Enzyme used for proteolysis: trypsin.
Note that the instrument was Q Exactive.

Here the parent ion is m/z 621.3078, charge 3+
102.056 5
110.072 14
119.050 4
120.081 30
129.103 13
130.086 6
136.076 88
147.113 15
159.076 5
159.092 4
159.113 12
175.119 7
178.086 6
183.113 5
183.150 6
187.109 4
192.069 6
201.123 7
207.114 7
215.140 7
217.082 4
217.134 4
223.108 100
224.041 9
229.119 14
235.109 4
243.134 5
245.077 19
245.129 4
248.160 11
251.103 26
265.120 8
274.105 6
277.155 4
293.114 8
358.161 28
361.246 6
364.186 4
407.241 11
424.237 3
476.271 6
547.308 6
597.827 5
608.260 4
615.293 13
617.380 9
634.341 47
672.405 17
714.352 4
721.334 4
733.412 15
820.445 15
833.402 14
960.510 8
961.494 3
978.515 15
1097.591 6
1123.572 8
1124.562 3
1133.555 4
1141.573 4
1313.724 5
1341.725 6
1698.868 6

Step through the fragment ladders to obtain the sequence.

With m/z 621.3078 and charge 3+, the precursor has a neutral mass of 1860.902 Da.

y ladder as read from the C-terminus, with water plus a proton (19.018) as the base:
y1 147.113: +128.095 = K
y2 248.160: +101.047 = T
y3 361.246: +113.086 = L/I
y4 476.271: +115.025 = D
y5 547.308: +71.037 = A
y6 634.341: +87.033 = S
y7 733.412: +99.071 = V
y8 820.445: +87.033 = S
y10 978.515: +158.070 = a gap that may be A + S, or G + T (this step gives no order)
y11 1141.573: +163.058 = Y
Spacing between the final y ion and MH+: 720.34 = residues not identified by this step

From a start of one proton (1.007), the b ions read from the N-terminal end:
b2 251.103: +250.096 = a gap that may be C + F, or S + Y (this step gives no order)
b3 364.186: +113.083 = L/I
b5 608.260: +244.074 = a gap that may be D + E, or M(+15.99) + P (this step gives no order)
b6 721.334: +113.074 = L/I

That gives [gap 250.096]L[gap 244.074]LY[gap 158.070]SVSADLTK; these steps do not settle the rest. Mass does not tell L from I, so L stands for either.

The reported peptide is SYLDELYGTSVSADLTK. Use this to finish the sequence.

250.096: SY, 250.095 by calculation
244.074: DE, 244.070 by calculation
158.070: GT, 158.069 by calculation
The whole peptide comes to 1860.899 Da, against 1860.902 measured.

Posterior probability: 99%
Interpreted peaks: 223.108 [a2]; 136.076 [imm(Y)]; 634.341 [y6]; 358.161 [int. LDE]; 251.103 [b2]; 245.077 [int. DE]; 820.445 [y8]; 978.515 [y10]; 733.412 [y7]; 147.113 [y1]; 229.119 [int. LD]; 129.103 [y1-H2O]; 159.113 [int. SV-CO]; 248.160 [y2]; 1123.572 [y11-H2O]; 960.510 [y10-H2O]; 201.123 [int. LD-CO]; 215.140 [int. LT]; 476.271 [y4]; 274.105 [int. SAD]; 547.308 [y5]; 130.086 [y1-NH3]; 361.246 [y3]; 102.056 [imm(E)]; 243.134 [int. EL]; 159.076 [int. GT]; 1141.573 [y11]; 608.260 [b5]; 277.155 [int. YL]; 721.334 [b6]; 217.082 [int. DE-CO]; 187.109 [int. SV]; 364.186 [b3]; 961.494 [y10-NH3]; 1124.562 [y11-NH3]